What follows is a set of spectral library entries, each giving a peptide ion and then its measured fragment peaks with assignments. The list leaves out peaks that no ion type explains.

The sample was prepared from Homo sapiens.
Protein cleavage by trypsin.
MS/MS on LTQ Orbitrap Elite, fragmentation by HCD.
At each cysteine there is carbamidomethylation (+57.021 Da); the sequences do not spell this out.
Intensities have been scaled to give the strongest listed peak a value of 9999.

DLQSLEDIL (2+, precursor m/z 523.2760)
132.102|9999 [y(1)], 198.087|1006 [int QS-H2O], 201.123|8217 [a(2)], 216.097|1001 [int QS], 227.066|280 [int ED-H2O], 229.118|2805 [b(2)], 242.150|576 [int LQ], 243.133|367 [int LE], 245.076|918 [int ED], 245.186|812 [y(2)]
329.182|517 [a(3)], 339.166|574 [b(3)-H2O], 340.148|441 [b(3)-NH3], 357.176|2289 [b(3)], 358.159|1116 [int LED], 426.197|3095 [b(4)-H2O], 427.185|1158 [b(4)-NH3], 444.208|2583 [b(4)], 445.194|1472 [int SLED], 458.225|416 [int QSLE]
529.300|303 [a(5)], 557.289|699 [b(5)], 668.324|524 [b(6)-H2O], 686.336|649 [b(6)], 783.358|452 [b(7)-H2O], 801.361|412 [b(7)]
Confidence in the match: high, 99%